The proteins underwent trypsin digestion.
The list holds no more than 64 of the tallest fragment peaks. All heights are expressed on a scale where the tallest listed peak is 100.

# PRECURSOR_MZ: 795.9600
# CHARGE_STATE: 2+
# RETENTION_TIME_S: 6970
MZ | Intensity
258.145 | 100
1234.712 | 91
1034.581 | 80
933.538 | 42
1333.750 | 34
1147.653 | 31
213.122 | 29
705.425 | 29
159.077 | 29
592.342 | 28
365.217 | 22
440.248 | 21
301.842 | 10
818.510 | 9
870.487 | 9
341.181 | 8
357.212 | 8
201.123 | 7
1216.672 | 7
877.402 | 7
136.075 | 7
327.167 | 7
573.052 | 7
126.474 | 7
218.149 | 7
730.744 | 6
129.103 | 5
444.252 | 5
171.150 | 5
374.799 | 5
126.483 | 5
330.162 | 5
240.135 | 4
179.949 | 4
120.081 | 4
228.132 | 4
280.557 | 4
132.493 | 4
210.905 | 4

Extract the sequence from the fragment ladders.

Charge 2+ and m/z 795.9600 put the neutral mass of the precursor at 1589.905 Da.

From a start of water plus a proton (19.018), the y ions read from the C-terminal end:
y2 218.149: +199.131 = maybe A + K; order not shown
y3 365.217: +147.068 = F
y5 592.342: +227.125 = maybe A + R, or L/I + N, or Q + V; order not shown
y6 705.425: +113.083 = L/I
y7 818.510: +113.085 = L/I
y8 933.538: +115.028 = D
y9 1034.581: +101.043 = T
y10 1147.653: +113.072 = L/I
y? 1333.750: +186.097 = maybe W, or S + V; order not shown
The whole peptide (MH+) lies 257.16 above the last y ion, matching maybe R + T; order not shown

b series, read from the N-terminus, beginning at a proton (1.007):
b2 159.077: +158.070 = maybe A + S, or G + T; order not shown
b3 258.145: +99.068 = V
b4 357.212: +99.067 = V
b5 444.252: +87.040 = S

So far the sequence reads <158.070>VVSLTDLL<227.125>F<199.131>, with masses in place of the unread parts. Mass does not tell L from I, so L stands for either.

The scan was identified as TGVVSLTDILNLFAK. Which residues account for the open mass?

TG weighs 158.069, for the gap of 158.070.
NL weighs 227.127, for the gap of 227.125.
AK weighs 199.132, for the gap of 199.131.
The whole peptide comes to 1589.903 Da, against 1589.905 measured.

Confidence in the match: almost certain, 99%
Assigned peaks:
218.149 y2
365.217 y3
592.342 y5
705.425 y6
818.510 y7
933.538 y8
1034.581 y9
1147.653 y10
1234.712 y11
1333.750 y12
159.077 b2
258.145 b3
357.212 b4
444.252 b5
129.103 y1-H2O
201.123 y2-NH3
1216.672 y11-H2O
240.135 b3-H2O
228.132 LN internal
330.162 LTD internal
120.081 imm. F